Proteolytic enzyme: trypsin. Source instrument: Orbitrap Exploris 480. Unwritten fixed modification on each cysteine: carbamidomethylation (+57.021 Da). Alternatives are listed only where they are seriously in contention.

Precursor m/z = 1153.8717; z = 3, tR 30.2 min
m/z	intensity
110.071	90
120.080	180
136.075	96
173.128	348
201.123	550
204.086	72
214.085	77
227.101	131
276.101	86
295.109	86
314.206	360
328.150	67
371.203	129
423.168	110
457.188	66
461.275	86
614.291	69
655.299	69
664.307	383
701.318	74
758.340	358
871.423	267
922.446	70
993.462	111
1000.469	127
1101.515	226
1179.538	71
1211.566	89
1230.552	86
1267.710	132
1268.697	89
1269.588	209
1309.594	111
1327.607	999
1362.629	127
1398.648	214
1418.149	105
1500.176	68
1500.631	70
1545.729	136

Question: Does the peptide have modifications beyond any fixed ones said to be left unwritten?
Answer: Yes - oxidation on M5.

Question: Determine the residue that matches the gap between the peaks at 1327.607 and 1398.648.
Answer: The spacing of 71.041 matches alanine (A), whose residue mass is 71.037.

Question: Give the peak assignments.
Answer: 371.203 is y3 +HSK; 614.291 is y5 +NE; 701.318 is y6 +S; 758.340 is y7 +G; 871.423 is y8 +L; 1000.469 is y9 +E; 1101.515 is y10 +T; 1230.552 is y11 +E; 1327.607 is y12 +P; 664.307 is y12^2; 1398.648 is y13 +A; 1269.588 is y23^2; 1362.629 is y24^2 +W; 1500.176 is y26^2 +M[Oxidation]Q; 201.123 is b2 +SL; 314.206 is b3 +L; 461.275 is b4 +F; 922.446 is b7 +M[Oxidation]QW; 1309.594 is y12-18; 655.299 is y12-18^2; 1418.149 is y25-17^2; 173.128 is a2; 227.101 is internal PE; 276.101 is internal M[Oxidation]Q; 295.109 is internal FM[Oxidation]; 328.150 is internal PET; 423.168 is internal FM[Oxidation]Q; 457.188 is internal PETE; 110.071 is Imm-H; 120.080 is Imm-F

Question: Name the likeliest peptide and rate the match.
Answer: SLLFM[Oxidation]QWGQIVDHDLDFAPETELGSNEHSK, probability 0.99

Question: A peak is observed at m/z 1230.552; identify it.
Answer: m/z: 1230.552 | Ion: y11 | Description: the last 11 residues (ETELGSNEHSK), charge 1+

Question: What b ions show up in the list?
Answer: b2, b3, b4 and b7.

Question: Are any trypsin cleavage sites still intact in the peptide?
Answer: It has none.